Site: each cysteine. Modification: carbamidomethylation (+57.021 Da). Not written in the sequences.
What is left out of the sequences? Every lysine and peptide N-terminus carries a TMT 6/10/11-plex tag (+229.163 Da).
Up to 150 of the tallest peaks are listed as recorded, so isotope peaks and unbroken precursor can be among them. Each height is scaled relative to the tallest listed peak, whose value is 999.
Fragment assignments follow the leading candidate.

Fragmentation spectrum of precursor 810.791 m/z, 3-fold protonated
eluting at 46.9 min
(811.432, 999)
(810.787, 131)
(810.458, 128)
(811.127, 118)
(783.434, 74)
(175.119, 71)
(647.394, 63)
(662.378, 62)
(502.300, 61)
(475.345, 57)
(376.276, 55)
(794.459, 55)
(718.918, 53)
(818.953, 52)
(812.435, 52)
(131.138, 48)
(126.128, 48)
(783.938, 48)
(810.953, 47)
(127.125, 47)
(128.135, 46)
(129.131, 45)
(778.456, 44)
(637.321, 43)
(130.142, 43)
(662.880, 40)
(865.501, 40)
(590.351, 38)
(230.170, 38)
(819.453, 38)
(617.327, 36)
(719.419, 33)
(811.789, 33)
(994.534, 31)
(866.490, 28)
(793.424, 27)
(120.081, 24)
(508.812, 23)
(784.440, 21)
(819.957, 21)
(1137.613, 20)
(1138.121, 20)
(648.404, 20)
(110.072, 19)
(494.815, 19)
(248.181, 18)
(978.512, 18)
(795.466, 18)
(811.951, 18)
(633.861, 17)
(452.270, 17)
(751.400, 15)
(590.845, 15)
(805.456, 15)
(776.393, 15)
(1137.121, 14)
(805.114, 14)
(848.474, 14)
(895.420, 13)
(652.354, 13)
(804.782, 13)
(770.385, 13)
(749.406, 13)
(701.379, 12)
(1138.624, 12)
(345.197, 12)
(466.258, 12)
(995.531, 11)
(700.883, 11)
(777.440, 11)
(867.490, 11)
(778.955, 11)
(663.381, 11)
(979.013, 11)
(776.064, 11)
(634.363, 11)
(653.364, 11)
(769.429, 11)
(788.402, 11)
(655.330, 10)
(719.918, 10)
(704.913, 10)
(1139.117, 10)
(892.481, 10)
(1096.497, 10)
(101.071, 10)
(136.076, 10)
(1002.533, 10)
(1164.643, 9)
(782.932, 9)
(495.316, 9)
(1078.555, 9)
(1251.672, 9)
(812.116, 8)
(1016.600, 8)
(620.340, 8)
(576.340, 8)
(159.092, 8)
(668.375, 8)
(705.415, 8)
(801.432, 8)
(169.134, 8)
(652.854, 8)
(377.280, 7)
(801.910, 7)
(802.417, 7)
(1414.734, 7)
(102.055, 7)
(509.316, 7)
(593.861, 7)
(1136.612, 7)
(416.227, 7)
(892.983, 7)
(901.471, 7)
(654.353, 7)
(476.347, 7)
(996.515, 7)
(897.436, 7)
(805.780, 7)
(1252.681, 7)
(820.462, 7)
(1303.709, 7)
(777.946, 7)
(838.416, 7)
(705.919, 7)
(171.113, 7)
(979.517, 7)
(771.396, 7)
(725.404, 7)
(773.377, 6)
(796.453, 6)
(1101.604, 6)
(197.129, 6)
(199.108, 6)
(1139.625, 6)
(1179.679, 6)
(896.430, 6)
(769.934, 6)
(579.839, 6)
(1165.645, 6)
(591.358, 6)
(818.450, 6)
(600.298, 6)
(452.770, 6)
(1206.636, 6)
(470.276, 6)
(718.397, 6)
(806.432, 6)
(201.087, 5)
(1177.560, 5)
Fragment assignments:
ion	m/z
y1 +K	376.276
y2 +V	475.345
y4 +GD	647.394
y5 +F	794.459
y6 +A	865.501
y7 +E	994.534
y9 +GL	1164.643
y10 +S	1251.672
y11 +Y	1414.734
b1 +D	345.197
b4^2+ +KNS	452.270
b5^2+ +I	508.812
b6 +Y	1179.679
b6^2+	590.351
b7^2+ +S	633.861
b8^2+ +G	662.378
b9^2+ +L	718.918
b10^2+ +E	783.434
b11^2+ +A	818.953
b12^2+ +F	892.481
b14^2+ +GD	978.512
y5-NH3	777.440
y6-NH3	848.474
precursor-H2O^3+	804.782
precursor^3+	810.787
int(GL)	171.113
int(EA)	201.087
Imm-E	102.055
Imm-F	120.081
Imm-Y	136.076
intact tag	230.170
reporter ion	126.128
reporter ion	127.125
reporter ion	128.135
reporter ion	129.131
reporter ion	130.142
reporter ion	131.138
y1 isotope	377.280
b4^2+ isotope	452.770
y2 isotope	476.347
b5^2+ isotope	509.316
b7^2+ isotope	634.363
b8^2+ isotope	662.880
b8^2+ 2nd isotope	663.381
b9^2+ isotope	719.419
b9^2+ 2nd isotope	719.918
b10^2+ isotope	783.938
b10^2+ 2nd isotope	784.440
y5 isotope	795.466
precursor-H2O^3+ isotope	805.114
precursor^3+ isotope	811.127
b11^2+ isotope	819.453
b11^2+ 2nd isotope	819.957
b11^2+ 3rd isotope	820.462
b12^2+ isotope	892.983
b14^2+ isotope	979.013
b14^2+ 2nd isotope	979.517
y7 isotope	995.531
y9 isotope	1165.645
y10 isotope	1252.681
Best hit: DKNSIYSGLEAFGDVK
Reliability: 99%
Modified residues: only the fixed ones
Monoisotopic mass: 2429.3411 Da
Backbone bonds with an ion: 12 of 15
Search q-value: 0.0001
Protein: Hydroxymethylglutaryl-CoA synthase, cytoplasmic (Hmgcs1, P17425)
Residues: 290-305
Measured neutral mass: 2429.351 Da
Stretches of unproven order: K2-S4, G13-D14

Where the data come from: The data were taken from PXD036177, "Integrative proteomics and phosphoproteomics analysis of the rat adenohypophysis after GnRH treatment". The sample under study is from Rattus norvegicus. Recorded for this sample: material: adenohypophysis; multiplexed conditions: negative control and GnRH (gonadorelin) treated. The peptides result from digestion with trypsin. Recorded with HCD fragmentation (instrument: Q Exactive HF).